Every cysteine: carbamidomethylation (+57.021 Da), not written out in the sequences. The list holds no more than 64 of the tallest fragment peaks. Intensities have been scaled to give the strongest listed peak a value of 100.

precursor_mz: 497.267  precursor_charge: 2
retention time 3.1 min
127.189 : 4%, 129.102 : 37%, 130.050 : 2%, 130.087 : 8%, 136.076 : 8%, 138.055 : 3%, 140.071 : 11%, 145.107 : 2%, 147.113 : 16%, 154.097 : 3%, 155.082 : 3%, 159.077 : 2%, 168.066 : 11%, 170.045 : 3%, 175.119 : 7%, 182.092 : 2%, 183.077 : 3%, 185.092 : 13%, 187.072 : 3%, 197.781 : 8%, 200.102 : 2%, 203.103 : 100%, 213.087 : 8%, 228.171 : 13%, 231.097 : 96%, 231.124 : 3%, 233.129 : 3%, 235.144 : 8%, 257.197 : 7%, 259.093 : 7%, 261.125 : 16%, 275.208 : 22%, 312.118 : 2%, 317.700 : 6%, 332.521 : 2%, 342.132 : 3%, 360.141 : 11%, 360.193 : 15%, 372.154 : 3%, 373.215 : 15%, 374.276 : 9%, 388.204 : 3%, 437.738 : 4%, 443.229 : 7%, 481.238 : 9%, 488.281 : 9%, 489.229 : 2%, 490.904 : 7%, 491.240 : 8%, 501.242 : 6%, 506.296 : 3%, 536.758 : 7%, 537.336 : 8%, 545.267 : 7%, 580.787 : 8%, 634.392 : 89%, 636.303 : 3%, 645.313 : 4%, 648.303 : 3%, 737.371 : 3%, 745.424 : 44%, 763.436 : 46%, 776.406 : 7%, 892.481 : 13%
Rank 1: TEEPYVKK [near certain, 99%]
Modified residues: none; Monoisotopic mass: 992.5179 Da; Share of listed intensity explained: 75%; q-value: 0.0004; Neutral mass: 992.519 Da
Annotation: 129.102 y1-18; 130.087 y1-17; 136.076 Y immonium; 147.113 y1; 203.103 a2; 213.087 b2-18; 228.171 int. VK; 231.097 b2; 233.129 int. PY-28; 257.197 y2-18; 259.093 int. EE; 261.125 int. PY; 275.208 y2; 317.700 y5^2; 342.132 b3-18; 360.141 b3; 360.193 int. PYV; 373.215 y6-18^2; 374.276 y3; 437.738 y7-18^2; 537.336 y4; 634.392 y5; 745.424 y6-18; 763.436 y6; 892.481 y7

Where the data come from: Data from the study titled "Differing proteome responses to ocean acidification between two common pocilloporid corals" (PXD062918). The sample was sourced from Stylophora pistillata. Conditions of this sample: material: whole body tissue; treatment: seawater pCO2 ~480 ppm (control); time: 62 days; medium: seawater at 28 C; method: Q Exactive HF, label-free. The peptides come from proteins digested with trypsin. Fragmented by HCD.